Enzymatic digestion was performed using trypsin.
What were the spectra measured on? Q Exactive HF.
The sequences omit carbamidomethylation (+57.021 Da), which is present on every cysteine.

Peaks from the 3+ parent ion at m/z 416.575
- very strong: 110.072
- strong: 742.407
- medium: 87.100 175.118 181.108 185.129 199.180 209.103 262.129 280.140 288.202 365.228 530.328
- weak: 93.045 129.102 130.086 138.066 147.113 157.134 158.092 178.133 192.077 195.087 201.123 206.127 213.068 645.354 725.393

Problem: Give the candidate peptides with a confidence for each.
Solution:
1. ILAAHPDIEIR [confident]

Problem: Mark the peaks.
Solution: 175.118 y1 | 288.202 y2 | 530.328 y4 | 645.354 y5 | 742.407 y6 | 158.092 y1-NH3 | 199.180 a2 | 157.134 int LA-CO | 181.108 int AH-CO | 185.129 int LA | 209.103 int AH | 280.140 int AAH | 110.072 Imm-H

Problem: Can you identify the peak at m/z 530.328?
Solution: At m/z 530.328 the ion is y4, which denotes the last 4 residues (IEIR), charge 1+.